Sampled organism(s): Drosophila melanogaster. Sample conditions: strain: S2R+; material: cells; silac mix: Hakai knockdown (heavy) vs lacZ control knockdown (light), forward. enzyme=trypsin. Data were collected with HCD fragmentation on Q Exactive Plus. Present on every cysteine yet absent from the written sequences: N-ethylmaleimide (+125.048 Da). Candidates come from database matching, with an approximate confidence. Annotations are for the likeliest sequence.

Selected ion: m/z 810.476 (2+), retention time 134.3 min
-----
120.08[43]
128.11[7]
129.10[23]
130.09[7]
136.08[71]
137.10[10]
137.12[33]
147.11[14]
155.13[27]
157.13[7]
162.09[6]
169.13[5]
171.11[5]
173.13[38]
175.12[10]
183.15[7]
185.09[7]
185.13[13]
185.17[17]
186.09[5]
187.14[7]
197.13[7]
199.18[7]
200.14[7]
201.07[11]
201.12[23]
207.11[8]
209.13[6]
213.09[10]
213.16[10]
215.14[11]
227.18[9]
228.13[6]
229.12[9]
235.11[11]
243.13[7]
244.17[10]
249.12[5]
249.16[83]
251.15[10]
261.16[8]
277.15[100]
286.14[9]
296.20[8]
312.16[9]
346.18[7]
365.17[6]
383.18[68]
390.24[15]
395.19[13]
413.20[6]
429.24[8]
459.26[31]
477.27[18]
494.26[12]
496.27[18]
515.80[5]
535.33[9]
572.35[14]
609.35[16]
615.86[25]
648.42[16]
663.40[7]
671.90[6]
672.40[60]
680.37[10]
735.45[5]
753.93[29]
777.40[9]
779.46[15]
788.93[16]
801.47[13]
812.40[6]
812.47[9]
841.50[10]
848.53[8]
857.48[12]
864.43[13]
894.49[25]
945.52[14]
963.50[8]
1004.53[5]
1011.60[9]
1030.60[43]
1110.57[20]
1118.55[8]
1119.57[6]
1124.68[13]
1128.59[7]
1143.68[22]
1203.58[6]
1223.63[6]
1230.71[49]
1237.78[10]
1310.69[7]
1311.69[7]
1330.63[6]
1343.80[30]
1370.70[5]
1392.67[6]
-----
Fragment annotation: imm Y 136.08; y1-H2O 137.12; y1 155.13; GI internal 171.11; LS-CO internal 173.13; IL-CO internal 199.18; LS internal 201.12; IL internal 227.18; a2 249.16; b2 277.15; DGI internal 286.14; y2-H2O 365.17; y2 383.18; b3 390.24; b4-H2O 459.26; b4 477.27; y3 496.27; y8^2 515.80; y9^2 572.35; y4 609.35; y10^2 615.86; y11-H2O^2 663.40; y11^2 672.40; y12^2 753.93; y6 779.46; parent-H2O^2 801.47; b7 841.50; y7 894.49; b9 1011.60; y8 1030.60; b10 1124.68; y9 1143.68; y10 1230.71; y11 1343.80
First choice: LYLSIK[Label:13C(6)15N(2)]DGILLCK[Label:13C(6)15N(2)]
Estimated probability: 0.99
Modifications: a heavy SILAC label on K6 and a heavy SILAC label on K13
Molecular formula: C63[13C]12H126N12[15N]4O20S
Matched intensity: 60%
Observed mass: 1618.937 Da